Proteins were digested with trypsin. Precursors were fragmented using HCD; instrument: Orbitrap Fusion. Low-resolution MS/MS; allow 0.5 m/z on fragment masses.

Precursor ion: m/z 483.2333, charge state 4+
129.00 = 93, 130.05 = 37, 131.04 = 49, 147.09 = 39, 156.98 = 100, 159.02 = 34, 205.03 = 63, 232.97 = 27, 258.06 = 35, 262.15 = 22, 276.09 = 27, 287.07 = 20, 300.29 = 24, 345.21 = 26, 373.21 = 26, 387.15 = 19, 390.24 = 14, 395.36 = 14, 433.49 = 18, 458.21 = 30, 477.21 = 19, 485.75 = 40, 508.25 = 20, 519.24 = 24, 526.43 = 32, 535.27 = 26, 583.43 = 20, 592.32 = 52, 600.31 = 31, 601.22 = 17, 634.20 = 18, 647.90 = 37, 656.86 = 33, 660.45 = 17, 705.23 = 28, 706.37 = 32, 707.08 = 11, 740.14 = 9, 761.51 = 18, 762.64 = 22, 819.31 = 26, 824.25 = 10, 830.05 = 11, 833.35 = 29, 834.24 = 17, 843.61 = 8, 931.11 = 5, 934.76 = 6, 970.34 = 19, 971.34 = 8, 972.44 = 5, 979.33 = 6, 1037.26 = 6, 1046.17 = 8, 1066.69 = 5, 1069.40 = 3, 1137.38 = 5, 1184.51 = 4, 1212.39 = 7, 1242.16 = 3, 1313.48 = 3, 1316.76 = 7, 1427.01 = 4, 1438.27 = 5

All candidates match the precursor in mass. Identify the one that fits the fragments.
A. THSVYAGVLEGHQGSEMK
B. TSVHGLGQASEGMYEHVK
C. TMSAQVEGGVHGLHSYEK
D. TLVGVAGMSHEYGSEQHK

C, that is, TMSAQVEGGVHGLHSYEK. Matched b and y ion counts: 5 for A, 2 for B, 15 for C and 4 for D.

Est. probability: 99%
Annotated peaks:
147.09,y1
276.09,y2
833.35,y7
970.34,y8
485.75,y8++
1069.40,y9
535.27,y9++
592.32,y11++
395.36,y11+++
656.86,y12++
706.37,y13++
232.97,b2
519.24,b5
634.20,b13++
129.00,y1-H2O
258.06,y2-H2O
508.25,y4-H2O
583.43,y11-H2O++
647.90,y12-H2O++
761.51,y14-H2O++
373.21,b4-H2O
600.31,b6-H2O
1137.38,b12-NH3
205.03,a2
526.43,y9-H2O++ or y4
819.31,b16-NH3++ or b16-H2O++
834.24,y7 isotope
971.34,y8 isotope